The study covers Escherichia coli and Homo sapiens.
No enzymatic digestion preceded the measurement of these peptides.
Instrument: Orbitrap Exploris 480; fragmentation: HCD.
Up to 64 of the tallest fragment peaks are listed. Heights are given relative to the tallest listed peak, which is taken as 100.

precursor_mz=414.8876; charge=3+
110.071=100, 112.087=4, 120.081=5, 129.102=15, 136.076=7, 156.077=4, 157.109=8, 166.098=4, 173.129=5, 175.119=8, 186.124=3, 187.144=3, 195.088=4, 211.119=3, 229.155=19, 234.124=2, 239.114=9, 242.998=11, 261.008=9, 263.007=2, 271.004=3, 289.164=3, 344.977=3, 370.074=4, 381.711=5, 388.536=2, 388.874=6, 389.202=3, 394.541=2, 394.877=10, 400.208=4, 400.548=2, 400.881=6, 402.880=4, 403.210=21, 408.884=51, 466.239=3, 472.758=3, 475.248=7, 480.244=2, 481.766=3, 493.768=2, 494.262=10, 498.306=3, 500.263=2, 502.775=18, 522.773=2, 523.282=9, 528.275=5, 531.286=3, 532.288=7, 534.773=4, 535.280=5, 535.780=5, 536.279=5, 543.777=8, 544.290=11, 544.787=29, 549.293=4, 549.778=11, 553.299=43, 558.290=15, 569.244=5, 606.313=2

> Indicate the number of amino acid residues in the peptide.
A total of 10 residues.

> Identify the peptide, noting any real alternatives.
- HTLERMGRSR, 99%

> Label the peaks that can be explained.
175.119 y1; 606.313 y5; 381.711 y6^2+; 502.775 y8^2+; 553.299 y9^2+; 239.114 b2; 534.773 b9^2+; 157.109 y1-H2O; 493.768 y8-H2O^2+; 494.262 y8-NH3^2+; 544.290 y9-H2O^2+; 544.787 y9-NH3^2+; 211.119 a2; 408.884 parent-H2O^3+; 110.071 imm. H; 112.087 imm. R-NH3

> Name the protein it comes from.
Acetyl-CoA acetyltransferase, cytosolic (ACAT2, Q9BWD1, Homo sapiens), residues 368 to 377.

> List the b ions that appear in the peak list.
b2 and b9.